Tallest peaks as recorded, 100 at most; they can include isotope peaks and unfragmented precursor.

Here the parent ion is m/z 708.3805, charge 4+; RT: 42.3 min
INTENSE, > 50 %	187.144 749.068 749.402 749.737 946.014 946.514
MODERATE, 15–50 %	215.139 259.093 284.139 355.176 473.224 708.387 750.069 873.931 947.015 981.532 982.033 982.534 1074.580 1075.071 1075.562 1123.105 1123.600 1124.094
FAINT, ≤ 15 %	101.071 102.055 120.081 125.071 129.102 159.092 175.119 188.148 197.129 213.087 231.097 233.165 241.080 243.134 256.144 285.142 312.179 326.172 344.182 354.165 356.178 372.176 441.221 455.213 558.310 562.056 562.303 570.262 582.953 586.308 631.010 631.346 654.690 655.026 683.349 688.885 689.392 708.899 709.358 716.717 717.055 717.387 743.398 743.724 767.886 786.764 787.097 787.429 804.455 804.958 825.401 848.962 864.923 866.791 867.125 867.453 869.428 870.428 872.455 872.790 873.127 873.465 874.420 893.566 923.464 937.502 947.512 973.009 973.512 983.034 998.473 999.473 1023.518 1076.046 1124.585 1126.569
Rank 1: TLEELPWAPADRLVLKEWLEEHR (prob. 99%)
Modified residues: none
Precursor mass error: +4.1 ppm
Matched intensity: 76%
Bond coverage: 14 of 22
Measured neutral mass: 2829.493 Da
Ion assignments:
102.06 → E immonium
159.09 → W immonium
175.12 → y1
187.14 → a2
188.15 → a2 iso1
197.13 → b2-H2O
215.14 → b2
231.10 → internal EE-CO
241.08 → internal EE-H2O
243.13 → internal LE
256.14 → internal PW-CO
259.09 → internal EE
284.14 → internal PW
285.14 → internal PW iso1
312.18 → y2
326.17 → b3-H2O
344.18 → b3
354.17 → internal LEE-H2O
355.18 → internal PWA
356.18 → internal PWA iso1
372.18 → internal LEE
441.22 → y3
455.21 → b4-H2O
473.22 → b4
558.31 → a5
570.26 → y4
586.31 → b5
631.01 → y15³⁺
631.35 → y15³⁺ iso1
654.69 → b17³⁺
655.03 → b17³⁺ iso1
716.72 → b18³⁺
717.06 → b18³⁺ iso1
717.39 → b18³⁺ iso2
749.07 → y18³⁺
749.40 → y18³⁺ iso1
749.74 → y18³⁺ iso2
750.07 → y18³⁺ iso3
786.76 → y19³⁺
787.10 → y19³⁺ iso1
787.43 → y19³⁺ iso2
804.46 → y12²⁺
804.96 → y12²⁺ iso1
937.50 → y15-NH3²⁺
946.01 → y15²⁺
946.51 → y15²⁺ iso1
947.02 → y15²⁺ iso2
947.51 → y15²⁺ iso3
981.53 → b17²⁺
982.03 → b17²⁺ iso1
982.53 → b17²⁺ iso2
983.03 → b17²⁺ iso3
998.47 → y7
999.47 → y7 iso1
1074.58 → b18²⁺
1123.11 → y18²⁺
1123.60 → y18²⁺ iso1
1124.09 → y18²⁺ iso2
1126.57 → y8

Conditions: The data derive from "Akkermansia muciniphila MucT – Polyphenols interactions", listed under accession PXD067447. Organism of origin: Akkermansia muciniphila ATCC BAA-835. Sample details: strain: MucT (ATCC BAA-835); material: cells; medium: basal medium; treatment: vehicle control; time: 12 h. The protein sample was treated with trypsin for digestion. Data were collected with HCD fragmentation on Orbitrap Exploris 480.